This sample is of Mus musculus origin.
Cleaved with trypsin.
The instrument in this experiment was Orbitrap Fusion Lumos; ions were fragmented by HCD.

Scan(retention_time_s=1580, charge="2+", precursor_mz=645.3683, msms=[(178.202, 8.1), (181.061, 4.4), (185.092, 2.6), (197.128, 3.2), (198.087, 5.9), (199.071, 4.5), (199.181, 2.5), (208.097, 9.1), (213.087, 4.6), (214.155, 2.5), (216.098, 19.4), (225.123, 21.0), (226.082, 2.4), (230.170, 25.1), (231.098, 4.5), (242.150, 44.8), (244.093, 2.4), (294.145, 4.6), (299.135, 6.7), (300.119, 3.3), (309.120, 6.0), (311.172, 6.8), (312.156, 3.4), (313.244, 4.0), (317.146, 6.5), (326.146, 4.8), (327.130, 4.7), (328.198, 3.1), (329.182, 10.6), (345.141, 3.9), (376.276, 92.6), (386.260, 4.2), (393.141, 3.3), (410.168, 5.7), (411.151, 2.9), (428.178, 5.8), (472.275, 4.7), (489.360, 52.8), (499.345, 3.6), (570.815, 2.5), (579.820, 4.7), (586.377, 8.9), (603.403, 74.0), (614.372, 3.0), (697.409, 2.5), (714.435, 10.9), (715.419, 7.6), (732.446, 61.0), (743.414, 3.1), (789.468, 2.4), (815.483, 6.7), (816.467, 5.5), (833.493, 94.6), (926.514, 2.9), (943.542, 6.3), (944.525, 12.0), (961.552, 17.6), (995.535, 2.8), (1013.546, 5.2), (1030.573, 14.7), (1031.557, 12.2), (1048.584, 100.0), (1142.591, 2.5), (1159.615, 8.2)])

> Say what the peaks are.
y1+ +K[+229.1629] (376.276), y2+ +L (489.360), y3+ +N (603.403), y4+ +E (732.446), y5+ +T (833.493), y6+ +Q (961.552), y7+ +S (1048.584), b2+ +LQ (242.150), b3+ +S (329.182), y3-NH3+ (586.377), y4-H2O+ (714.435), y4-NH3+ (715.419), y5-H2O+ (815.483), y5-NH3+ (816.467), y6-H2O+ (943.542), y6-NH3+ (944.525), y6-H2O++ (472.275), y7-H2O+ (1030.573), y7-NH3+ (1031.557), y8-NH3+ (1159.615), y8-H2O++ (579.820), b2-NH3+ (225.123), b3-H2O+ (311.172), b3-NH3+ (312.156), a2+ (214.155), int(QS-H2O) (198.087), int(TE-H2O) (213.087), int(QS) (216.098), int(EN-H2O) (226.082), int(TE) (231.098), int(EN) (244.093), int(SQT-H2O) (299.135), int(SQT) (317.146), int(TEN-H2O) (327.130), int(TEN) (345.141), tag ion (230.170)

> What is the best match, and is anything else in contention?
LQSQTENLK[+229.1629]
Certainty: 99%
Not ruled out: none in contention

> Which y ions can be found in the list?
y1, y2, y3, y4, y5, y6 and y7.

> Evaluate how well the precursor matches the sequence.
Theoretical m/z 645.3668; mass error +2.4 ppm.

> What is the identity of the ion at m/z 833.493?
For m/z 833.493, the assignment is y5+: the last 5 residues (TENLK), charge 1+.

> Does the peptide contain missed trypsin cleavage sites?
No missed cleavages.